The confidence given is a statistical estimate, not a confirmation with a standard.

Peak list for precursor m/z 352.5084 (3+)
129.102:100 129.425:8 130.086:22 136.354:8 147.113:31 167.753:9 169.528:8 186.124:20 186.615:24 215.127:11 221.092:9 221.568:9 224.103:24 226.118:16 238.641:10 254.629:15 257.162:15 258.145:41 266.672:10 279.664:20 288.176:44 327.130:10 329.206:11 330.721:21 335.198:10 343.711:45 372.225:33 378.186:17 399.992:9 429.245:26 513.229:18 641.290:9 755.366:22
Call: DGKPDNGPQK (0.99)
Mods: none
Elemental formula: C43H70N14O17
Calculated mass: 1054.5043 Da
Error: -0.9 ppm
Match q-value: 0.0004
From protein: Zinc finger protein 608-like isoform X1 (LOC113505134, A0A7E5WT87)
Location: 681-690
Taxon: Trichoplusia ni
Observed mass: 1054.503 Da
Annotated peaks:
129.10,y1-H2O
130.09,y1-NH3
147.11,y1
186.62,y3^2+
215.13,y4^2+
257.16,y2-H2O
258.15,y2-NH3
327.13,int. PDN
372.23,y3
378.19,y7^2+
429.25,y4
513.23,b5
641.29,y6-NH3
755.37,y7

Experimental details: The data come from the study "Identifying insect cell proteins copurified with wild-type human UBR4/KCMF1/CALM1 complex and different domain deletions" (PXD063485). This sample is of Trichoplusia ni origin. Sample conditions: strain: High Five cells; material: purified recombinant human UBR4/KCMF1/CALM1 complex with copurified insect proteins; extract: HisTrap affinity and size-exclusion purification. Digestion protease: trypsin. The spectra come from Orbitrap Exploris 480, and fragmentation was by HCD.